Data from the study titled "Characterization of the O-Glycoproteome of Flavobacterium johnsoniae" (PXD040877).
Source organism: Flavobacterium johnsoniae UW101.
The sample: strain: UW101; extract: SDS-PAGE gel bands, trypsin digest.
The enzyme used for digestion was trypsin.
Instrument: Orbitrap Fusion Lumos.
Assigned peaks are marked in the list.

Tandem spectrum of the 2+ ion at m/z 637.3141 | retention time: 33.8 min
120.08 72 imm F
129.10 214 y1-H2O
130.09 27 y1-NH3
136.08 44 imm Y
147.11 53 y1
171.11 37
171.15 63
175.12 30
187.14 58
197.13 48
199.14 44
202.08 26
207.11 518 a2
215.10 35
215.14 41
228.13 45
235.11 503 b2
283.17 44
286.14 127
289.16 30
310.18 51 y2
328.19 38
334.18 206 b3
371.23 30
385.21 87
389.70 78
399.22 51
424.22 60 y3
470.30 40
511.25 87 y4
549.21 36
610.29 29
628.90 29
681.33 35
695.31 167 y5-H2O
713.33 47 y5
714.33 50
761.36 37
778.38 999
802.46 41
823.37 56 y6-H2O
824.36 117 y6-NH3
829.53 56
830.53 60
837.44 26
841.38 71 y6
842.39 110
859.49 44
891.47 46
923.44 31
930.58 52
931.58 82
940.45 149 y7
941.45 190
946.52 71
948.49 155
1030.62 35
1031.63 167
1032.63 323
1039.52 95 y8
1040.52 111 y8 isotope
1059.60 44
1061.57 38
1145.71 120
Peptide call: SFVVQW[Oxidation]SNYK (moderate, 75%)
Observed mass: 1272.614 Da